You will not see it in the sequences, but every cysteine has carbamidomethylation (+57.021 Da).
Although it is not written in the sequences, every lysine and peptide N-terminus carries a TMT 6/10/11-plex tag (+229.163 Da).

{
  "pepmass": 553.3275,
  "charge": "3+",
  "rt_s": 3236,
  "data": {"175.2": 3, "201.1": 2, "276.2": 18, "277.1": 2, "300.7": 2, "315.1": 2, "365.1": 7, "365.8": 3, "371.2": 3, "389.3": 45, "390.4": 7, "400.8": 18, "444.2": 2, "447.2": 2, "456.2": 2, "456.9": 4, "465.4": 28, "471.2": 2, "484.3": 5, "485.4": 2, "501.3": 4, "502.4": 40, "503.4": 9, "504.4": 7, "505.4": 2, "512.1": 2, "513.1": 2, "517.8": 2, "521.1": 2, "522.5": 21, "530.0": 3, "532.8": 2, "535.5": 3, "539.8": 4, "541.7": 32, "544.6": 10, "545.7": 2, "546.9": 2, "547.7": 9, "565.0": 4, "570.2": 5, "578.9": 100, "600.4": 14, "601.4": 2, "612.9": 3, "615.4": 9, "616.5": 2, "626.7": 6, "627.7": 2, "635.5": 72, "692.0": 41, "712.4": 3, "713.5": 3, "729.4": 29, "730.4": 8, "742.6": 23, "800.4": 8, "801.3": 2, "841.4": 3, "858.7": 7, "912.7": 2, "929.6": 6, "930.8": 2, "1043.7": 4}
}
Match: ITGVEAENLLLTR
Reliability: confident, 99%
Mods: only the fixed ones
Backbone bonds with an ion: 8 of 12
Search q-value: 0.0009
Protein: Tyrosine-protein phosphatase non-receptor type 11 (PTPN11, Q06124)
Location: 11-23
Protein's organism: Homo sapiens
Specificity: one end was not made by the enzyme
Stretches of unproven order: I1-G3, E5-A6, E7-N8
Ion assignments: 175.2 y1, 276.2 y2, 371.2 y3-H2O, 389.3 y3, 390.4 y3 isotope, 400.8 b6++, 465.4 y8++ or b7++, 501.3 b3, 502.4 y4, 503.4 y4 isotope, 522.5 b8++, 530.0 y9++, 547.7 precursor-H2O+++, 578.9 b9++, 600.4 b4, 601.4 b4 isotope, 615.4 y5, 616.5 y5 isotope, 635.5 b10++, 692.0 b11++, 729.4 b5 or y6, 742.6 b12++, 800.4 b6, 801.3 b6 isotope, 1043.7 b8

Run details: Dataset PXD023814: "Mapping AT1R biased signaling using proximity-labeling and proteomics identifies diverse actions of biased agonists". The sample comes from Homo sapiens. Experimental condition: material: cells (streptavidin-enriched proximity-labeled proteins); genotype: doxycycline-inducible AT1R-APEX overexpression; extract: biotin-streptavidin enrichment; method: TMT multiplexed labeling, Orbitrap. Digestion of the proteins employed trypsin. Method used for fragmentation: CID. Expect fragment mass errors of up to 0.5 m/z.